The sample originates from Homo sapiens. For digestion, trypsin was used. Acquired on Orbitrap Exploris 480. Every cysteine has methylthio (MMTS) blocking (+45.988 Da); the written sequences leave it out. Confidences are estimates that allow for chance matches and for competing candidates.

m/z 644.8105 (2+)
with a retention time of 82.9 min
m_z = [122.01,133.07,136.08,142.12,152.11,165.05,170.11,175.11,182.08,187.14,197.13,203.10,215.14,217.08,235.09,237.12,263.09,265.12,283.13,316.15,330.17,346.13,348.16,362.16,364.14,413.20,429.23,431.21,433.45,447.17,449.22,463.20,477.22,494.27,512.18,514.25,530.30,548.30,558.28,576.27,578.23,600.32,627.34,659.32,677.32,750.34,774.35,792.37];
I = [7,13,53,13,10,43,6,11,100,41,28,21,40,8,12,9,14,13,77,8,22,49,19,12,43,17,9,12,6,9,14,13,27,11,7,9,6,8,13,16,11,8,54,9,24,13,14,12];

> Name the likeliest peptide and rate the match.
LTCLVTDLTTY (99%)

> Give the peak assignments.
182.08 = y1, 283.13 = y2, 136.08 = imm Y, 346.13 = b3-H2O, 364.14 = b3, 187.14 = a2, 215.14 = b2, 197.13 = b2-H2O, 477.22 = b4, 330.17 = internal-TDL, 203.10 = internal-TT, 449.22 = a4, 263.09 = internal-CL, 774.35 = b7-H2O, 265.12 = y2-H2O, 463.20 = internal-TCLV, 558.28 = b5-H2O, 792.37 = b7, 235.09 = internal-CL-CO, 362.16 = internal-CLV, 431.21 = internal-TDLT, 175.11 = internal-TT-CO, 659.32 = b6-H2O, 316.15 = internal-VTD, 217.08 = internal-TD

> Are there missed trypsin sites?
There are none.